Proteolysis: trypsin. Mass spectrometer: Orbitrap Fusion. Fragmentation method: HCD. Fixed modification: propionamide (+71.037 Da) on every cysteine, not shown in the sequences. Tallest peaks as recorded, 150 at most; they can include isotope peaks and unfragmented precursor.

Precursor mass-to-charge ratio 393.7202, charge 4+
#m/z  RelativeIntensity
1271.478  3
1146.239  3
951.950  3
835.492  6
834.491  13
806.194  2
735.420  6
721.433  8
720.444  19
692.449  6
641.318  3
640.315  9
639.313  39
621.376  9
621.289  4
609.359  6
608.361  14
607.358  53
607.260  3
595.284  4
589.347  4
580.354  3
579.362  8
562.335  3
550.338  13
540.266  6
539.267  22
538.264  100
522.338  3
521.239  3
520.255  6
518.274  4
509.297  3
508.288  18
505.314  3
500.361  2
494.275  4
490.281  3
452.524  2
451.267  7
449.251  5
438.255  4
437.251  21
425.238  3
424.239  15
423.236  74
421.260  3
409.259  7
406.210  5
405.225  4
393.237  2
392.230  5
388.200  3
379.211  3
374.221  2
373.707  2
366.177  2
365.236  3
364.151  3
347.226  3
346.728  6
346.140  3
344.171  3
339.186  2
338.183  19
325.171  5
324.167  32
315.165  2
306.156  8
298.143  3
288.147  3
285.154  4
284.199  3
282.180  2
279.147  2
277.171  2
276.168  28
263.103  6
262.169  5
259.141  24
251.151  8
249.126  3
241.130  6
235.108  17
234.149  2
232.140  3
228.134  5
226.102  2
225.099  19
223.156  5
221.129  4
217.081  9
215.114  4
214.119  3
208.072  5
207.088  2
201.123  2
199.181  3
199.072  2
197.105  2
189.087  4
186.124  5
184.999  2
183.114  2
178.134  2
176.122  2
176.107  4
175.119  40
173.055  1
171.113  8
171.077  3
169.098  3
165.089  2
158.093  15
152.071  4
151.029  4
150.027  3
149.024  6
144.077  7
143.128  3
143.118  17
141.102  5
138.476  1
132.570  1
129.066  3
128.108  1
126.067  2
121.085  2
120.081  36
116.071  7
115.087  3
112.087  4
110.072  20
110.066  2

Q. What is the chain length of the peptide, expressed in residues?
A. Residues: 14.

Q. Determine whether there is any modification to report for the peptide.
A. No.

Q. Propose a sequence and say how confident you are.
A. VSHLLGINVTDFTR
Assignment confidence: 0.99
Other possibilities: none close

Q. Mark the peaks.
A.
y4	538.264
y3	423.236
b6	607.358
y1	175.119
y5	639.313
immonium F	120.081
b3	324.167
y2	276.168
y2-NH3	259.141
y4 iso1	539.267
b4	437.251
immonium H	110.072
int(SHL)	338.183
b7	720.444
int(SH)	225.099
int(LG-CO)	143.118
int(DF-CO)	235.108
y3 iso1	424.239
y1-NH3	158.093
b6 iso1	608.361
b5	550.338
b8	834.491
int(TD)	217.081
y5 iso1	640.315
a6	579.362
b3-H2O	306.156
int(HL)	251.151
int(LG)	171.113
a4	409.259
int(SHLL)	451.267
y4-H2O	520.255
b6 iso2	609.359
y4 iso2	540.266
b8 iso1	835.492
int(DF)	263.103
a7	692.449
b3 iso1	325.171
y3-NH3	406.210
int(IN)	228.134
int(HL-CO)	223.156
int(NV-CO)	186.124
int(FT-CO)	221.129
int(GIN)	285.154
b4 iso1	438.255
y3-H2O	405.225
b6-H2O	589.347
immonium R-NH3	112.087
int(TD-CO)	189.087
int(TDF)	364.151
int(FT)	249.126
y3 iso2	425.238
b2-H2O	169.098
a5	522.338
int(HLLG)	421.260
y4-NH3	521.239
y5 iso2	641.318
int(LLG)	284.199
int(TDF-H2O)	346.140
int(NV)	214.119
int(TD-H2O)	199.072
int(SHL) iso1	339.186
int(SH) iso1	226.102
y1 iso1	176.122
int(SH-CO)	197.105
int(VT)	201.123
y2 iso1	277.171
int(SH-H2O)	207.088
int(NVT)	315.165
immonium F iso1	121.085
int(VT-H2O)	183.114

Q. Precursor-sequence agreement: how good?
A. Compared with the calculated m/z (393.7190), the error amounts to +3.1 ppm.

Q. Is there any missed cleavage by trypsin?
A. Zero.

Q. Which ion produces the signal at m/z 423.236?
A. It is y3 at m/z 423.236: the last 3 residues (FTR), charge 1+.